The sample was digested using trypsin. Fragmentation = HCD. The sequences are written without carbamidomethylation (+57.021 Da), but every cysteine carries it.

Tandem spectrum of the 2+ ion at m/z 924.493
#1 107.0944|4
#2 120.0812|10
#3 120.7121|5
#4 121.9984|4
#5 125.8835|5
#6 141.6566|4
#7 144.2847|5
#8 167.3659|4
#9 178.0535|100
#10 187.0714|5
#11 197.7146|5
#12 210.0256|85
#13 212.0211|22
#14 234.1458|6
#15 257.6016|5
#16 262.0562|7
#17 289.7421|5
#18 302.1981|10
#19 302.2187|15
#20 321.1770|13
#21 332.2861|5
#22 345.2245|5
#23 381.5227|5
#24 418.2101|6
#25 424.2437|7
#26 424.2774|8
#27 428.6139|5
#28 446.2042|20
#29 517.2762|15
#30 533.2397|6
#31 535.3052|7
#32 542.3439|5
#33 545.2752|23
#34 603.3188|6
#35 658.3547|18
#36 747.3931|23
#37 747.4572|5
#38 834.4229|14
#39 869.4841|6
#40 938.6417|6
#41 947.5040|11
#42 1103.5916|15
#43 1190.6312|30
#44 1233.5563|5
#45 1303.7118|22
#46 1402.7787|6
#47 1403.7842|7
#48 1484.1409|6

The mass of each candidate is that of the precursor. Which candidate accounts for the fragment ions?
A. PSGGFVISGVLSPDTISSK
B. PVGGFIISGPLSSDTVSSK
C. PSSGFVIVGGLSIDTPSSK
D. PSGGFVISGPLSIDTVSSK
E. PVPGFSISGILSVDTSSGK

A.

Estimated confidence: 99%
Peak assignments:
y2: 234.1458
y3: 321.1770
y5: 535.3052
y7: 747.3931
y8: 834.4229
y9: 947.5040
y11: 1103.5916
y12: 1190.6312
y13: 1303.7118
y14: 1402.7787
b5: 446.2042
b6: 545.2752
b7: 658.3547
a5: 418.2101
a6: 517.2762
Imm-F: 120.0812
y14 13C: 1403.7842